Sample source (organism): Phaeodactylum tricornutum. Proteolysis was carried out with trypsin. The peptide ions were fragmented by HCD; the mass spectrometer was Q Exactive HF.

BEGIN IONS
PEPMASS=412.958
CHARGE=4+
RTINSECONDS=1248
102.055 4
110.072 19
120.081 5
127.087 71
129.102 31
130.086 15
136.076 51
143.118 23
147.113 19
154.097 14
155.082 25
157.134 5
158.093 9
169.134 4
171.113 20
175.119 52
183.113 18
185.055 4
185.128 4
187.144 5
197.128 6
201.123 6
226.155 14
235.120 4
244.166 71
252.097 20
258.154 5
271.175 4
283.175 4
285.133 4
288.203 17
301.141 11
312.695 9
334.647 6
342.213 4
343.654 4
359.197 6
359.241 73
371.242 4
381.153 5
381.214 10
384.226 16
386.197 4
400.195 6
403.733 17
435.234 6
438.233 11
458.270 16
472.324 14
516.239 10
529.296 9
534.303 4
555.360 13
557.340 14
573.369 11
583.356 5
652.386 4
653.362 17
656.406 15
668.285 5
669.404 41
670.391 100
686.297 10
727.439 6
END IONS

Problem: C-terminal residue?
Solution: Lysine, written K.

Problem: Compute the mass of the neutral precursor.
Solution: 1647.803 Da [(m/z − 1.00728) × 4].

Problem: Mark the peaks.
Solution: a1 (102.055) | Imm-H (110.072) | y1-H2O (129.102) | y1-NH3 (130.086) | Imm-Y (136.076) | y1 (147.113) | y2-H2O (226.155) | y2 (244.166) | b6-H2O++ (334.647) | b6++ (343.654) | y3 (359.197) | b3 (381.153) | b7++ (400.195) | b9-H2O++ (516.239) | y5 (529.296) | b6-H2O (668.285) | b6 (686.297)

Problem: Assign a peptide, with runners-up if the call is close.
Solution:
#1 ENHPHALYSAGIDPK: 99%

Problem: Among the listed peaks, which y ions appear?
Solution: y1, y2, y3 and y5.

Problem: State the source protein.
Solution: AAA+ ATPase domain-containing protein (PTTT1_LOCUS62, A0A8J9X0E9), residues 20 to 34.

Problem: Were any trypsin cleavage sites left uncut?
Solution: No.